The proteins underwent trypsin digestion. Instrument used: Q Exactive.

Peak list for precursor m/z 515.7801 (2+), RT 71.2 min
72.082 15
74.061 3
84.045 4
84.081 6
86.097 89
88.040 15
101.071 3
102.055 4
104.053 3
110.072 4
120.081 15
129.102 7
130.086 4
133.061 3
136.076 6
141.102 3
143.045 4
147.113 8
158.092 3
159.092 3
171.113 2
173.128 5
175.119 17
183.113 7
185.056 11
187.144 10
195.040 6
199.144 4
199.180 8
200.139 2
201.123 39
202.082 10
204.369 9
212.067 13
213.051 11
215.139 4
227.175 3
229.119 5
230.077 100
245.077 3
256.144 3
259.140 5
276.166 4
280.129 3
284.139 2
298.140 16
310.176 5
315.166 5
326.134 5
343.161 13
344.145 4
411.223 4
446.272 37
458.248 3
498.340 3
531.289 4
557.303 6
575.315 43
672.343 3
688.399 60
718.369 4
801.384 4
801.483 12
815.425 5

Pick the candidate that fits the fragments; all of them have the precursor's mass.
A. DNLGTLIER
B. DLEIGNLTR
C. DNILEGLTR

Candidate C.

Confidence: confident
Assignments: 230.077 [b2], 86.097 [Imm-L/I], 688.399 [y6], 575.315 [y5], 446.272 [y4], 175.119 [y1], 88.040 [a1], 343.161 [b3], 212.067 [b2-H2O], 801.483 [y7], 213.051 [b2-NH3], 187.144 [int LT-CO], 202.082 [a2], 199.180 [int IL-CO], 557.303 [y5-H2O], 326.134 [b3-NH3], 315.166 [a3], 259.140 [y2-NH3], 276.166 [y2], 84.045 [Imm-E-H2O], 215.139 [int LT], 102.055 [Imm-E], 227.175 [int IL], 74.061 [Imm-T], 158.092 [y1-NH3], 171.113 [int GL]